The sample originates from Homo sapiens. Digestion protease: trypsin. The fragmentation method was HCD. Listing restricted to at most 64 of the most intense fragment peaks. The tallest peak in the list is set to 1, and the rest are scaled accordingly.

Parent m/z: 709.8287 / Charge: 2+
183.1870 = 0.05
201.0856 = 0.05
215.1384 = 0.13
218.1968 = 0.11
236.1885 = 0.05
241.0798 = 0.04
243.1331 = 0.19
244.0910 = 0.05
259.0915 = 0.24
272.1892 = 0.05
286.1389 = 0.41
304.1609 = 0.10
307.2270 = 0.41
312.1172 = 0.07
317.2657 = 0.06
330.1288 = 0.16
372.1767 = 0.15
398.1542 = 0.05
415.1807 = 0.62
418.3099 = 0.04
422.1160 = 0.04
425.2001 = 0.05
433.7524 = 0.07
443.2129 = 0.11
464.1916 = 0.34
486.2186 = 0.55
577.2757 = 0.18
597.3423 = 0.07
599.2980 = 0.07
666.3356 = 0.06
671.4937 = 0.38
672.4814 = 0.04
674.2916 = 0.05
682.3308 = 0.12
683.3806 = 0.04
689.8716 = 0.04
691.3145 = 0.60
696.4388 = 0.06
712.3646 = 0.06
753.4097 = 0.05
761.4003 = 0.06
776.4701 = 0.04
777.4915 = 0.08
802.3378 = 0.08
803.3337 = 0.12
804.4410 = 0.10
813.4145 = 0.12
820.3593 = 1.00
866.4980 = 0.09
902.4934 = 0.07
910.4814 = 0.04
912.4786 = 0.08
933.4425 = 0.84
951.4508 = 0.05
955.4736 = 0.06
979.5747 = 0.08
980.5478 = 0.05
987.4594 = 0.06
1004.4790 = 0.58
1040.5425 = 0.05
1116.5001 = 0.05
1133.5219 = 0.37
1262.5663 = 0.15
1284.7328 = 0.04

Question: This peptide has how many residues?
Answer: A total of 11 residues.

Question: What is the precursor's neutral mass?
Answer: 1417.643 Da. Working: subtract the proton mass 1.00728 from the m/z, then multiply by 2.

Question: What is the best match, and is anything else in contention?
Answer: [+43.0058]-LEEALENLC[+57.0215]ER
Certainty: 99%

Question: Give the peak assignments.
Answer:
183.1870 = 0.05 [unassigned]
201.0856 = 0.05 [int EA]
215.1384 = 0.13 [int LE-CO]
218.1968 = 0.11 [unassigned]
236.1885 = 0.05 [unassigned]
241.0798 = 0.04 [int EE-H2O]
243.1331 = 0.19 [int LE]
244.0910 = 0.05 [int EN]
259.0915 = 0.24 [int EE]
272.1892 = 0.05 [unassigned]
286.1389 = 0.41 [b2]
304.1609 = 0.10 [y2]
307.2270 = 0.41 [unassigned]
312.1172 = 0.07 [int EEA-H2O]
317.2657 = 0.06 [unassigned]
330.1288 = 0.16 [int EEA]
372.1767 = 0.15 [unassigned]
398.1542 = 0.05 [unassigned]
415.1807 = 0.62 [b3]
418.3099 = 0.04 [unassigned]
422.1160 = 0.04 [unassigned]
425.2001 = 0.05 [unassigned]
433.7524 = 0.07 [unassigned]
443.2129 = 0.11 [int EEAL]
464.1916 = 0.34 [y3]
486.2186 = 0.55 [b4]
577.2757 = 0.18 [y4]
597.3423 = 0.07 [unassigned]
599.2980 = 0.07 [b5]
666.3356 = 0.06 [unassigned]
671.4937 = 0.38 [unassigned]
672.4814 = 0.04 [unassigned]
674.2916 = 0.05 [y5-NH3]
682.3308 = 0.12 [unassigned]
683.3806 = 0.04 [unassigned]
689.8716 = 0.04 [unassigned]
691.3145 = 0.60 [y5]
696.4388 = 0.06 [unassigned]
712.3646 = 0.06 [unassigned]
753.4097 = 0.05 [unassigned]
761.4003 = 0.06 [unassigned]
776.4701 = 0.04 [unassigned]
777.4915 = 0.08 [unassigned]
802.3378 = 0.08 [unassigned]
803.3337 = 0.12 [y6-NH3]
804.4410 = 0.10 [unassigned]
813.4145 = 0.12 [unassigned]
820.3593 = 1.00 [y6]
866.4980 = 0.09 [unassigned]
902.4934 = 0.07 [unassigned]
910.4814 = 0.04 [unassigned]
912.4786 = 0.08 [unassigned]
933.4425 = 0.84 [y7]
951.4508 = 0.05 [unassigned]
955.4736 = 0.06 [b8]
979.5747 = 0.08 [unassigned]
980.5478 = 0.05 [unassigned]
987.4594 = 0.06 [y8-NH3]
1004.4790 = 0.58 [y8]
1040.5425 = 0.05 [unassigned]
1116.5001 = 0.05 [y9-NH3]
1133.5219 = 0.37 [y9]
1262.5663 = 0.15 [y10]
1284.7328 = 0.04 [unassigned]

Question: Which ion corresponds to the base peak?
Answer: For m/z 820.3593, the assignment is y6: the last 6 residues (ENLCER), charge 1+.